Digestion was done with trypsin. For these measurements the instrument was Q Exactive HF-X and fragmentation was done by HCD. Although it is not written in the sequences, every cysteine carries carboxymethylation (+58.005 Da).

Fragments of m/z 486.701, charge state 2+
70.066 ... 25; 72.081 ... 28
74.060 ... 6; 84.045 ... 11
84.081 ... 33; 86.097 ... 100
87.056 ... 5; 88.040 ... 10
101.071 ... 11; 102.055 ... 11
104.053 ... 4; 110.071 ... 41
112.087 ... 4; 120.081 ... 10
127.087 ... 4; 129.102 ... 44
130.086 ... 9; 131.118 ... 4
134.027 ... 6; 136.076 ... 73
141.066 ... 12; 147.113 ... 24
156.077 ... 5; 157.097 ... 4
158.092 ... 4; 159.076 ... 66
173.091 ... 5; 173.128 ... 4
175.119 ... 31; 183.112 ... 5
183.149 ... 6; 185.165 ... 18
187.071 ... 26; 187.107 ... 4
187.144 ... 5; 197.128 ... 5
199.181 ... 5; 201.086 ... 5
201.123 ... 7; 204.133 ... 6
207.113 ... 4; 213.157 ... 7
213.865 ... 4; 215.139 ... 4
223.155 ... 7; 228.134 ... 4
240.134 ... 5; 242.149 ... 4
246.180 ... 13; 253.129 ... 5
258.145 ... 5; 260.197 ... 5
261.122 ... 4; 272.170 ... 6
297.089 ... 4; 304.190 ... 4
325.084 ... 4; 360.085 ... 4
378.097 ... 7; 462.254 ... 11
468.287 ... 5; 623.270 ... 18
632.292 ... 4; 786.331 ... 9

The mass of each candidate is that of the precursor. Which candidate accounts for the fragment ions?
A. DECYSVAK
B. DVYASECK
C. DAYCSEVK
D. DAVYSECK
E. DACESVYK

C = DAYCSEVK. Matched b and y ion counts: 1 for A, 1 for B, 6 for C, 3 for D and 3 for E.

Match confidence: 99%
Fragment ions:
72.081 → imm. V
84.045 → imm. E-18
84.081 → imm. K-17
88.040 → a1
102.055 → imm. E
129.102 → y1-18
130.086 → y1-17
136.076 → imm. Y
147.113 → y1
159.076 → a2
187.071 → b2
246.180 → y2
360.085 → int. CSE-18
378.097 → int. CSE
462.254 → y4
623.270 → y5
786.331 → y6